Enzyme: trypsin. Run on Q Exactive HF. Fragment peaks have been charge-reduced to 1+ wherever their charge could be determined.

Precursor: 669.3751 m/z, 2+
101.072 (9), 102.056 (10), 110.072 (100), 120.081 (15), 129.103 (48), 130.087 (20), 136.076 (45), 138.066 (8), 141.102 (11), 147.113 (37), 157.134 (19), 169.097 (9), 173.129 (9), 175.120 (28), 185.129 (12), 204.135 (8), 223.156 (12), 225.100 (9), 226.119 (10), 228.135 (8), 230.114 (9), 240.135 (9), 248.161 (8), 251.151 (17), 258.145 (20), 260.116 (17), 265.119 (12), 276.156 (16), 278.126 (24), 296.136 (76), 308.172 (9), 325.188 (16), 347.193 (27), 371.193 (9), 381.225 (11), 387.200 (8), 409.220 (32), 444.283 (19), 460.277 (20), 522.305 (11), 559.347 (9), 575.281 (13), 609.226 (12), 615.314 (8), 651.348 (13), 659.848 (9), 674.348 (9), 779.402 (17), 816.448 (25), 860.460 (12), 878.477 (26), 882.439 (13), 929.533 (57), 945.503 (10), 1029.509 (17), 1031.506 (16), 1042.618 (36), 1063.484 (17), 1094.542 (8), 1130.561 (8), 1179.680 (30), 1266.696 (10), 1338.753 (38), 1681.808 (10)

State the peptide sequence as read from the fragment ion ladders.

The precursor, m/z 669.3751 with charge state 2+, has neutral mass 1336.736 Da.

y series | from C-terminus | start H2O + H+ (19.018):
y1 147.113: +128.095 = K
y2 276.156: +129.043 = E
y3 347.193: +71.037 = A
y4 460.277: +113.084 = L/I
y5 559.347: +99.070 = V
y7 816.448: +257.101 = a gap (could be A + W, or C(+57.02) + P, or E + Q, in either order)
y8 929.533: +113.085 = L/I
y9 1042.618: +113.085 = L/I
y10 1179.680: +137.062 = H
Last y ion to MH+: 158.06 = a gap (could be A + S, or G + T, in either order)

b ladder from the N-terminus, baseline proton = 1.007:
b? 296.136: +295.129 = an unresolved gap
b? 409.220: +113.084 = L/I
b? 522.305: +113.085 = L/I
b? 651.348: +129.043 = E
b? 779.402: +128.054 = Q
b? 878.477: +99.075 = V

Putting the steps together: [gap 158.06]HLLEQVLAEK. This is not a full sequence. Any L could be I.

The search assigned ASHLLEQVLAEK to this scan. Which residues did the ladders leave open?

158.06 Da is AS, whose residues add up to 158.069.
The whole peptide comes to 1336.735 Da, against 1336.736 measured.

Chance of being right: 99%
Assigned peaks:
ion	m/z
imm H	110.072
b3	296.136
y8	929.533
y1-H2O	129.103
y1	147.113
y9	1042.618
b4	409.220
y10	1179.680
y3	347.193
b8	878.477
y7	816.448
b3-H2O	278.126
y2-H2O	258.145
y4	460.277
y1-NH3	130.087
LA-CO internal	157.134
HL internal	251.151
b7	779.402
y2	276.156
b6	651.348
b8-H2O	860.460
HL-CO internal	223.156
LA internal	185.129
b5	522.305
a4	381.225
imm E	102.056
imm Q	101.072
y5	559.347
SH internal	225.100
LEQ internal	371.193
QV internal	228.135